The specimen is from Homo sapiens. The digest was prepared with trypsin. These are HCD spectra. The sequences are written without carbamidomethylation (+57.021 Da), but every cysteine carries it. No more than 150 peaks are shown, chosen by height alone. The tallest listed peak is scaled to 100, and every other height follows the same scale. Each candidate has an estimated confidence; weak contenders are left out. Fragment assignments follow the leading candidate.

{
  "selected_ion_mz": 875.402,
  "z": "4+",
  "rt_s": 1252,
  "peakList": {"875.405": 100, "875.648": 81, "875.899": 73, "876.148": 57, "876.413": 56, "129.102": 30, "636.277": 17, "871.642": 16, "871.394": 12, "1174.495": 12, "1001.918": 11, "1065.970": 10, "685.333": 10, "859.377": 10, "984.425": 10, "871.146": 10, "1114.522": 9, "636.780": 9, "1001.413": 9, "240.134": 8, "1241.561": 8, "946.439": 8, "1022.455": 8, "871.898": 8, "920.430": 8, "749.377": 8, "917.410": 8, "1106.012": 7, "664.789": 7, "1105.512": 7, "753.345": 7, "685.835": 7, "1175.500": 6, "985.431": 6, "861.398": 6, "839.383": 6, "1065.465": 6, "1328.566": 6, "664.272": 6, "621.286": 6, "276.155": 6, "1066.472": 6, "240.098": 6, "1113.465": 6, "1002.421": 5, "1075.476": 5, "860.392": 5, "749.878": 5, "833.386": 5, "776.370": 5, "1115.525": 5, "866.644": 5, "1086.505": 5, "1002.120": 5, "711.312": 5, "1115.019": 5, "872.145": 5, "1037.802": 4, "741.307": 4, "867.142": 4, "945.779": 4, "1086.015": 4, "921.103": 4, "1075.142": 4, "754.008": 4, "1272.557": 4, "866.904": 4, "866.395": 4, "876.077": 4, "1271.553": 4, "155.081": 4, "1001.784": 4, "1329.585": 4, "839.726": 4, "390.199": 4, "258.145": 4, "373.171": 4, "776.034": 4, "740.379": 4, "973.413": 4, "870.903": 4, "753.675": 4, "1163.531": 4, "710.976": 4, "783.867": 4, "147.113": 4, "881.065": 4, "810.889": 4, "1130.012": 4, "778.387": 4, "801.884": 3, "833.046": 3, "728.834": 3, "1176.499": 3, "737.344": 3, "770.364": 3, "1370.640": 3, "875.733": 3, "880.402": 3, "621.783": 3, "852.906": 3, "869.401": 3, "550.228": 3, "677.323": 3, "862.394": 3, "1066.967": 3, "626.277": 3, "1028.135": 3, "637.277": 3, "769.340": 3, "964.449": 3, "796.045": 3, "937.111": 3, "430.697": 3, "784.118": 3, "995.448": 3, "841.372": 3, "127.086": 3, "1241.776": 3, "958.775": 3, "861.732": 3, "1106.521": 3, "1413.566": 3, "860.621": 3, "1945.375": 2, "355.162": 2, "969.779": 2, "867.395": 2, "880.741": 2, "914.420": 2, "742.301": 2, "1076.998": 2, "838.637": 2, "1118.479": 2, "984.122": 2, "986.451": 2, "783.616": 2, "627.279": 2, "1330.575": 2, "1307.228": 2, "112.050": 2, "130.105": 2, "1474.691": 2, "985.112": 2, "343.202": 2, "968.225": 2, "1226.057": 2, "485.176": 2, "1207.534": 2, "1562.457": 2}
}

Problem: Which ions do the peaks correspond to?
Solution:
ion	m/z
y1 +K	147.113
y2 +E	276.155
y3 +N	390.199
y4 +C	550.228
y5 +N	664.272
y7 +PV	860.392
y7^2	430.697
y8 +G	917.410
y10 +PC	1174.495
y11 +P	1271.553
y11^2	636.277
y12 +G	1328.566
y12^2	664.789
y13^2 +K	728.834
y18^2	1001.413
y19^2 +K	1065.465
y20^3 +K	753.345
y21^3 +K	796.045
b2 +[Gln->pyro-Glu]-QQ	240.098
b5 +EKE	626.277
b6 +D	741.307
b7 +K	869.401
b8 +D	984.425
b9 +E	1113.465
b10 +K	1241.561
b10^2	621.286
b11^2 +K	685.333
b12^2 +K	749.377
b16^2	964.449
b18^2 +DK	1086.015
b19^2 +G	1114.522
b22^3 +PPC	861.398
b23^3 +G	880.402
b25^3 +PV	945.779
b28^3 +NCN	1075.142
y1-H2O	129.102
y2-H2O	258.145
y3-NH3	373.171
y24-H2O^2	1370.640
b12-H2O^2	740.379
b18-H2O^2	1076.998
b19-H2O^2	1105.512
parent-H2O^4	870.903
parent-NH3^4	871.146
parent^4	875.405
GP-CO internal	127.086
GP internal	155.081
y1-H2O iso1	130.105
b10^2 iso1	621.783
b5 iso1	627.279
y11^2 iso1	636.780
y11^2 iso2	637.277
b11^2 iso1	685.835
b12^2 iso1	749.878
y20^3 iso1	753.675
y20^3 iso2	754.008
b22^3 iso1	861.732
parent-NH3^4 iso1	871.394
parent-NH3^4 iso2	871.642
parent-NH3^4 iso3	871.898
parent^4 iso1	875.648
parent^4 iso2	875.899
parent^4 iso3	876.148
b23^3 iso1	880.741
b8 iso1	985.431
y18^2 iso1	1001.918
y18^2 iso2	1002.421
y19^2 iso1	1065.970
y19^2 iso2	1066.472
y19^2 iso3	1066.967
b28^3 iso1	1075.476
b19-H2O^2 iso1	1106.012
b19-H2O^2 iso2	1106.521
b19^2 iso1	1115.019
b19^2 iso2	1115.525
y10 iso1	1175.500
y10 iso2	1176.499
y11 iso1	1272.557

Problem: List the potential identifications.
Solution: [Gln->pyro-Glu]-QQEKEDKDEKKKGEDEDKGPPCGPVNCNEK (confidence 99%)

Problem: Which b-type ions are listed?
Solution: b2, b5, b6, b7, b8, b9, b10, b11, b12, b16, b18, b19, b22, b23, b25 and b28.

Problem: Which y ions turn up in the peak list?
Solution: y1, y2, y3, y4, y5, y7, y8, y10, y11, y12, y13, y18, y19, y20 and y21.

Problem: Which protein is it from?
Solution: Proteasome activator complex subunit 1 (PSME1, Q06323), residues 80 to 109.